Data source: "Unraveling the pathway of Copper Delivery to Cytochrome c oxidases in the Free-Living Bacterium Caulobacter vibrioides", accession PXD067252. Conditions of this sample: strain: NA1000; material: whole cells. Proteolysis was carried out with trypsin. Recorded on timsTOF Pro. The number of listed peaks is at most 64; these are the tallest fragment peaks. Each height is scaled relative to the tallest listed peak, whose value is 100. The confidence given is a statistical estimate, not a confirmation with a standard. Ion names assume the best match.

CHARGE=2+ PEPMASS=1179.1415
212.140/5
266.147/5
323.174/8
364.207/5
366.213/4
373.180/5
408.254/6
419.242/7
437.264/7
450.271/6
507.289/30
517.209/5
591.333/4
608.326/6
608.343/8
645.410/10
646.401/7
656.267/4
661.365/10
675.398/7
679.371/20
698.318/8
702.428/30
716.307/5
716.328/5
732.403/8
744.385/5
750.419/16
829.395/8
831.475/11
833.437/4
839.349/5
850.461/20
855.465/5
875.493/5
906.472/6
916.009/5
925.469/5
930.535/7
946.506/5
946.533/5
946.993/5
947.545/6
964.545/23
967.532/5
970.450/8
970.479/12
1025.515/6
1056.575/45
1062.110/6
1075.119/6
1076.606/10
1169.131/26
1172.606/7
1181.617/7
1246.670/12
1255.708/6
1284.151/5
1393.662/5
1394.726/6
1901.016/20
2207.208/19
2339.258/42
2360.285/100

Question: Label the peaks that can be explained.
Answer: y5 at 645.41; y6 at 702.43; y7 at 831.48; y8 at 930.54; y11 at 1246.67; b4 at 323.17; b6 at 507.29; b7 at 608.34; b8 at 679.37; b9 at 750.42; b11 at 964.55; b8-H2O at 661.37; b9-H2O at 732.40; b10-H2O at 833.44; b11-H2O at 946.53; PPALA internal at 450.27

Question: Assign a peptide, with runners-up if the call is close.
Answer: GPPALATAATIFMGQVEGPIFIR (prob. 98%)

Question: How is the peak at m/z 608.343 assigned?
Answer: The peak at m/z 608.343 belongs to b7, i.e. the first 7 residues (GPPALAT), charge 1+.